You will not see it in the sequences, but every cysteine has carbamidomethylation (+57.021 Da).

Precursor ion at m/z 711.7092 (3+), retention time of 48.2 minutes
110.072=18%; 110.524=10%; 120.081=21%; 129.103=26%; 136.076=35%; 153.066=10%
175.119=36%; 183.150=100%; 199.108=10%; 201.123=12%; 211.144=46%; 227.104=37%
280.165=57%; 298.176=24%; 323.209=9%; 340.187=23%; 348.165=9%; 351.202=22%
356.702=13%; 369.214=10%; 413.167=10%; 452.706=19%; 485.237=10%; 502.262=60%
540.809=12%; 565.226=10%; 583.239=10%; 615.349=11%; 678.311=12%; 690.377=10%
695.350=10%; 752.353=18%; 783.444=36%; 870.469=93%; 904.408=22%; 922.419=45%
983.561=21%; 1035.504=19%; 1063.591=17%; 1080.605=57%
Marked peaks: y1 +R (175.119) | y4 +PTE (502.262) | y5 +L (615.349) | y6++ +P (356.702) | y7 +A (783.444) | y8 +S (870.469) | y9 +L (983.561) | y10 +P (1080.605) | y10++ (540.809) | b2 +PE (227.104) | b3 +L (340.187) | b7 (752.353) | y4-NH3 (485.237) | y10-NH3 (1063.591) | b9-H2O (922.419) | b10-H2O (1035.504) | a2 (199.108) | internal LP-CO (183.150) | internal LS (201.123) | internal LP (211.144) | internal PLS-H2O (280.165) | internal PLS (298.176) | internal PLSA (369.214) | internal PEEG (413.167)
Possible peptides: {"PELPEEGSTIPLSAPLPTER": "99%"}
Formula: C94H153N23O33
Precursor mass error: +2.6 ppm
Bond coverage: 11 of 19
Precursor neutral mass: 2132.106 Da

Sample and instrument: The material is from Homo sapiens. Fragmented by HCD.